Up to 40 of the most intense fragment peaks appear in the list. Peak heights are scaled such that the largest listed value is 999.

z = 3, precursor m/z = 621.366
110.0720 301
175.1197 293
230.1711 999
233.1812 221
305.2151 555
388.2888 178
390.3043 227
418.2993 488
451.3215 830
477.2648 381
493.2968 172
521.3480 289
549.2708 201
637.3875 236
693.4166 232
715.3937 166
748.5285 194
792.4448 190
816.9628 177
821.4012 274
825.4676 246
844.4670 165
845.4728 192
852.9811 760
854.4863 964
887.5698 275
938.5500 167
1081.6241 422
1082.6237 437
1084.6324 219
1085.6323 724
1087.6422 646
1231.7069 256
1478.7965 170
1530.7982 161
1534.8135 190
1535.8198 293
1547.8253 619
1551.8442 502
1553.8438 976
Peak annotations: 451.3215 (y1), 305.2151 (intact tag), 477.2648 (b2), 110.0720 (imm(H)), 521.3480 (y6²⁺), 821.4012 (b5), 693.4166 (y9²⁺), 549.2708 (b7-NH3²⁺), 748.5285 (y4)
Match: [+304.2071]-GDQSEHRLALK[+304.2071] [90%]
Calculated monoisotopic mass: 1861.0667 Da
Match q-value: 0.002
From protein: Glycine N-methyltransferase (Gnmt, Q9QXF8)
Location: 149-159
Taxon: Mus musculus
Neutral mass: 1861.076 Da

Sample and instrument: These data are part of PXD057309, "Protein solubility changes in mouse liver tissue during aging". The analysed material came from Mus musculus. Recorded for this sample: run type: fraction series; material: liver; fraction: 40. Protease for the digest: trypsin. Precursors were fragmented using HCD; instrument: Orbitrap Exploris 480.